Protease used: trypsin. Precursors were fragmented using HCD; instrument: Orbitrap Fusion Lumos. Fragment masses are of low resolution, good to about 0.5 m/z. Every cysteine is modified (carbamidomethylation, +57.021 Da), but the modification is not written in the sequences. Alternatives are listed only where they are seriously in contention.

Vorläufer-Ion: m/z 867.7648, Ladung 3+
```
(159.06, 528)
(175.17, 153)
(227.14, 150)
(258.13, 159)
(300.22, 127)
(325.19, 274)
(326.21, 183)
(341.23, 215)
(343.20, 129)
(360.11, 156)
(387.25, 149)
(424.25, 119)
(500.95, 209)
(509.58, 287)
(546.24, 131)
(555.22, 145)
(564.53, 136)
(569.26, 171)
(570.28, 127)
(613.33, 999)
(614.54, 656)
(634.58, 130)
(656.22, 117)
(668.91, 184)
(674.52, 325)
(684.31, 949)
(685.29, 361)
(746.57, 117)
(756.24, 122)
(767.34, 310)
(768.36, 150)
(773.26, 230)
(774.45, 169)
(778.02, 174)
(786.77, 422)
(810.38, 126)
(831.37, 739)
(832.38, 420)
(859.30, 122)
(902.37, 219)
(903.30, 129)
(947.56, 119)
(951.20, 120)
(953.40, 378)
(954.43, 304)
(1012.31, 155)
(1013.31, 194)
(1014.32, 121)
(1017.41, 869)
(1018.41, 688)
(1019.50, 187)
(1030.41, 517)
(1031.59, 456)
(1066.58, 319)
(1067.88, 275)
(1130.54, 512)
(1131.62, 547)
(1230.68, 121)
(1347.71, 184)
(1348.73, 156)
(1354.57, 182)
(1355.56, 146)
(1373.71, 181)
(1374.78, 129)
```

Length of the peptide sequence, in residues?
It contains 23 residues.

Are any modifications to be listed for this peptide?
Yes. The peptide carries the following: oxidation on M17.

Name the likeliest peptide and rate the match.
1) WSGSQQVEQPTGSVLWM[Oxidation]APEVIR 99%

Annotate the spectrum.
159.06: immonium W | 175.17: y1 | 387.25: y3 | 546.24: b5 | 613.33: y5 | 656.22: b6-H2O | 684.31: y6 | 685.29: y6 iso1 | 756.24: b7-NH3 | 773.26: b7 | 786.77: y14++ | 831.37: y7 | 832.38: y7 iso1 | 902.37: b8 | 903.30: b8 iso1 | 1012.31: b9-H2O | 1013.31: b9-NH3 | 1014.32: b9-NH3 iso1 | 1017.41: y8 | 1018.41: y8 iso1 | 1030.41: b9 | 1130.54: y9 | 1354.57: b13-H2O | 1355.56: b13-H2O iso1 | 1373.71: y12 | 1374.78: y12 iso1

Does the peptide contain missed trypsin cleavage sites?
It has none.

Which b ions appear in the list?
b5, b7, b8 and b9.

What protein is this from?
RAF proto-oncogene serine/threonine-protein kinase (RAF1, P04049, Homo sapiens), residues 496 to 518.

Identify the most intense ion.
m/z: 613.33 | Ion: y5 | Description: the last 5 residues (PEVIR), charge 1+